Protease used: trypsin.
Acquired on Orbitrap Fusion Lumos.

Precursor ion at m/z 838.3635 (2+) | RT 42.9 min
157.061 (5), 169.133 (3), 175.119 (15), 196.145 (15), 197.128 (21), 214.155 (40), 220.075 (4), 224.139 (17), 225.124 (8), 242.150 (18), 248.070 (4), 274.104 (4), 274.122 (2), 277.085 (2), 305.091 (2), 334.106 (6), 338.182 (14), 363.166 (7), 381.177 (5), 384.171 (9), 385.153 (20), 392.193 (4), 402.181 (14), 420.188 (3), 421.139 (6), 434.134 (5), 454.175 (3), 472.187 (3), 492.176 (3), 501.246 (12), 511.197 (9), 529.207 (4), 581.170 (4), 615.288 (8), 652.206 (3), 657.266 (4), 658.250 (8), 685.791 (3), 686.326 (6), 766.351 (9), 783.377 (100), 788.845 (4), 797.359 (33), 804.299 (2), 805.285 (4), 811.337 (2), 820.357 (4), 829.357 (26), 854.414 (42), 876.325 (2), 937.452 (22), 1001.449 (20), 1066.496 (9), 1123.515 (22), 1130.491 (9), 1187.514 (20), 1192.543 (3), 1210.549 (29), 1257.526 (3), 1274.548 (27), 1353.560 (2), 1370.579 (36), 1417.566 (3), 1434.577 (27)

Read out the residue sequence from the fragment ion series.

Precursor neutral mass is 1674.712 Da (m/z 838.3635, charge state 2+).

y series, read from the C-terminus, starting from water plus a proton (19.018):
y1 175.119: +156.101 = R
y2 338.182: +163.063 = Y
y3 501.246: +163.064 = Y
y4 615.288: +114.042 = N
y5 686.326: +71.038 = A
y6 783.377: +97.051 = P
y7 854.414: +71.037 = A
y8 1001.449: +147.035 = M(+15.99)
y9 1130.491: +129.042 = E
y10 1187.514: +57.023 = G
y11 1274.548: +87.034 = S
y12 1434.577: +160.029 = C(+57.02)
Remaining mass between the last y ion and MH+: 241.14 = a gap, perhaps L/I + Q

Stepping through the b ions from the N-terminus, beginning from a proton (1.007):
b2 242.150: +241.143 = a gap, perhaps L/I + Q
b3 402.181: +160.031 = C(+57.02)

From these steps alone: {241.143}C[Carbamidomethyl]SGEM[Oxidation]APANYYR.

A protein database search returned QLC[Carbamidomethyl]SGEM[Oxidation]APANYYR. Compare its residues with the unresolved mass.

- QL: calculated 241.143, observed 241.143
Total: 1674.713 Da calculated, 1674.712 Da from the precursor.

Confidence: 99%
Ions assigned: y6 = 783.38; y7 = 854.41; a2 = 214.16; y12-64 = 1370.58; y11-64 = 1210.55; y11 = 1274.55; y12 = 1434.58; precursor-18(2+) = 829.36; y10-64 = 1123.52; y8-64 = 937.45; b3-17 = 385.15; y8 = 1001.45; y10 = 1187.51; b2 = 242.15; b2-18 = 224.14; y1 = 175.12; y2 = 338.18; b3 = 402.18; y3 = 501.25; y9-64 = 1066.50; b3-18 = 384.17; y9 = 1130.49; y6-17 = 766.35; b6-17 = 658.25; b2-17 = 225.12; y4 = 615.29; y5 = 686.33; internal SGEM[Oxidation] = 421.14; internal GEM[Oxidation] = 334.11; internal C[Carbamidomethyl]SGE = 434.13; b7-17 = 805.29; internal C[Carbamidomethyl]S-28 = 220.08; internal C[Carbamidomethyl]S = 248.07; b6-18 = 657.27; internal SGE = 274.10; b5-17 = 529.21; y11-17 = 1257.53; b4-17 = 472.19; internal C[Carbamidomethyl]SG = 305.09; b7-18 = 804.30; internal LC[Carbamidomethyl] = 274.12; b8-17 = 876.33; internal EM[Oxidation] = 277.09